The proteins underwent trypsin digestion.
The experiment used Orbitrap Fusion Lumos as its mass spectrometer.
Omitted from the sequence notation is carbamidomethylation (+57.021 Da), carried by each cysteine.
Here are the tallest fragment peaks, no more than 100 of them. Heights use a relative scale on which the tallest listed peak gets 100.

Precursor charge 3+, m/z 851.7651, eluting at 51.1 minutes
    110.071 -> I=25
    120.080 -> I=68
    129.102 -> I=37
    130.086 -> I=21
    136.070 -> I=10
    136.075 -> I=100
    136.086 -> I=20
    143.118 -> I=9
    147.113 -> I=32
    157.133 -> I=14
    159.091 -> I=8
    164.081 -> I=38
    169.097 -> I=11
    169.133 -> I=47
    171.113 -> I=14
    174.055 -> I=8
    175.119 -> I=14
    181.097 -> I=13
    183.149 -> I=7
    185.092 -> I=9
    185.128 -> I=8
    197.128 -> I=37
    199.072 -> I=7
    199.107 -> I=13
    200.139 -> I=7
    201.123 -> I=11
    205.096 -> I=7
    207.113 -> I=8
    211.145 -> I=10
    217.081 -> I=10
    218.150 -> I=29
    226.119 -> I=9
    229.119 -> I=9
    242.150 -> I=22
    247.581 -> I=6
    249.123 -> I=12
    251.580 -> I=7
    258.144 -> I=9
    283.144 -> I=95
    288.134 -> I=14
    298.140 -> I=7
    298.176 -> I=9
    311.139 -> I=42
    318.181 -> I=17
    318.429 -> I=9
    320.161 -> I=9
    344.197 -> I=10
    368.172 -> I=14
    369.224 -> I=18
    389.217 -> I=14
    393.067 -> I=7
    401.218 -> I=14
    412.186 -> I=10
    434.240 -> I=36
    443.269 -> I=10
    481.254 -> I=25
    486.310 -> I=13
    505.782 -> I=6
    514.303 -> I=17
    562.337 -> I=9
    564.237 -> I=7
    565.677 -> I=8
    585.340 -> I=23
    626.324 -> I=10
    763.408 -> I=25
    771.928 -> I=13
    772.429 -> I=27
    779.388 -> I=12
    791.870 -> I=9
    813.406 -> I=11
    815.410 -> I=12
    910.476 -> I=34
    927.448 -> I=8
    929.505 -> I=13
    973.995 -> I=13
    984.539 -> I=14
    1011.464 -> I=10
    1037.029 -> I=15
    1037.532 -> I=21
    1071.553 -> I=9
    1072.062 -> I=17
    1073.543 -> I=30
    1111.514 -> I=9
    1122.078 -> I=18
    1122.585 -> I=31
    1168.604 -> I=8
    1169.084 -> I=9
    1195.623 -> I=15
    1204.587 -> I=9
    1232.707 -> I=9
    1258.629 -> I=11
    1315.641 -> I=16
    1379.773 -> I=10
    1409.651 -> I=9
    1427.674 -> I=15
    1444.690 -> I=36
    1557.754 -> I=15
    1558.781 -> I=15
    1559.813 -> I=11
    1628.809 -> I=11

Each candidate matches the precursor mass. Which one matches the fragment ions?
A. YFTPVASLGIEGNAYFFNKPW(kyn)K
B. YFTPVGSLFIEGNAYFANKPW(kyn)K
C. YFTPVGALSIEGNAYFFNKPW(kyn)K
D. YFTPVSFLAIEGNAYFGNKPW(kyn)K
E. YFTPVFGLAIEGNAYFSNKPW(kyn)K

Option E. Matching b and y ions: 9 for A, 9 for B, 9 for C, 9 for D and 18 for E.

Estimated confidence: strong, 90%
Assigned peaks:
m/z 136.075: Y immonium
m/z 283.144: a2
m/z 120.080: F immonium
m/z 311.139: b2
m/z 129.102: y1-H2O
m/z 1444.690: y12
m/z 434.240: y3
m/z 910.476: y7
m/z 147.113: y1
m/z 1122.585: y20++ 13C
m/z 1073.543: y8
m/z 763.408: y6
m/z 585.340: internal-PVFGLA
m/z 242.150: internal-GLA
m/z 130.086: y1-NH3
m/z 1122.078: y20++
m/z 514.303: internal-PVFGL
m/z 318.181: internal-FGL
m/z 1072.062: y19++ 13C
m/z 1315.641: y11
m/z 1557.754: y13
m/z 1195.623: y21++
m/z 389.217: internal-FGLA
m/z 401.218: internal-PVFG
m/z 779.388: y13++
m/z 1628.809: y14
m/z 1258.629: y10
m/z 169.097: y2++
m/z 412.186: b3
m/z 344.197: internal-PVF
m/z 1071.553: y19++
m/z 298.176: internal-TPV
m/z 562.337: y4
m/z 320.161: y2-NH3
m/z 159.091: W immonium